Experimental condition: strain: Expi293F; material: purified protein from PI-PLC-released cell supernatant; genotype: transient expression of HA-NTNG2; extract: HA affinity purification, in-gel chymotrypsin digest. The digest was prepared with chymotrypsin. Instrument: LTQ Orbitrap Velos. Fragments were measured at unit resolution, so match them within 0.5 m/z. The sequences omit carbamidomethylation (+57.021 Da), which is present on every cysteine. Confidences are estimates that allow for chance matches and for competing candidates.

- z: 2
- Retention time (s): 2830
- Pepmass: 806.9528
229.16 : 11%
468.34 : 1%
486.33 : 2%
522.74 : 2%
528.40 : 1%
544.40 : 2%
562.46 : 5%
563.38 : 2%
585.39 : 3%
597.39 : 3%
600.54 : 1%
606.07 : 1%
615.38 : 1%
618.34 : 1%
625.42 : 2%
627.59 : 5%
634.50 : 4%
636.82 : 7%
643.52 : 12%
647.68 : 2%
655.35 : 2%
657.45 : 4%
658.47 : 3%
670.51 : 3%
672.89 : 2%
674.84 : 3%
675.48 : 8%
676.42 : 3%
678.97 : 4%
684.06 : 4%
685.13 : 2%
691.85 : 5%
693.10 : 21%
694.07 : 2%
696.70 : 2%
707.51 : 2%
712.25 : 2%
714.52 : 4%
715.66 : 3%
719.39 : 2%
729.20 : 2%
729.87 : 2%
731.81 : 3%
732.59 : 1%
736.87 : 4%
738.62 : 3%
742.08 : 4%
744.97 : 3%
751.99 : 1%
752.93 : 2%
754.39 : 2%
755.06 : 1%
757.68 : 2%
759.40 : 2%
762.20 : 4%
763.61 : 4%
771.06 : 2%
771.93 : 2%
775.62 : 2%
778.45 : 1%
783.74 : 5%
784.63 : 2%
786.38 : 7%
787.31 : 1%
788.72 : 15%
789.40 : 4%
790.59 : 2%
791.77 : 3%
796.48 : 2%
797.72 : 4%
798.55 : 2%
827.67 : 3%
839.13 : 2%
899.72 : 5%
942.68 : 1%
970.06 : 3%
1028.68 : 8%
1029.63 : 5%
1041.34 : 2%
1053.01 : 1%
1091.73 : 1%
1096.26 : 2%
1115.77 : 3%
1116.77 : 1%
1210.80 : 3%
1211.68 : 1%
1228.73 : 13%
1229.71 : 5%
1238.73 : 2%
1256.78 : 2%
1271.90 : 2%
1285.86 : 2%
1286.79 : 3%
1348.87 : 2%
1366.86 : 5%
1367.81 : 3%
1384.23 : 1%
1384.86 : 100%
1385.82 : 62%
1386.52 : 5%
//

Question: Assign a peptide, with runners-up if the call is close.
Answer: ENVIKAMLESIGVPL (prob. 99%)

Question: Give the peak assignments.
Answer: 1384.86 [b13], 1385.82 [b13 13C], 693.10 [b13^2], 1228.73 [b11], 643.52 [b12^2], 229.16 [y2], 1028.68 [b9], 786.38 [b7], 1229.71 [b11 13C], 899.72 [b8], 1366.86 [b13-18], 714.52 [y7], 1210.80 [b11-18], 1115.77 [b10], 585.39 [y6], 715.66 [y7 13C], 827.67 [y8], 1116.77 [b10 13C], 787.31 [b7 13C]

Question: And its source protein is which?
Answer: Tyrosine--tRNA ligase, cytoplasmic (YARS1, P54577), residues 98 to 112.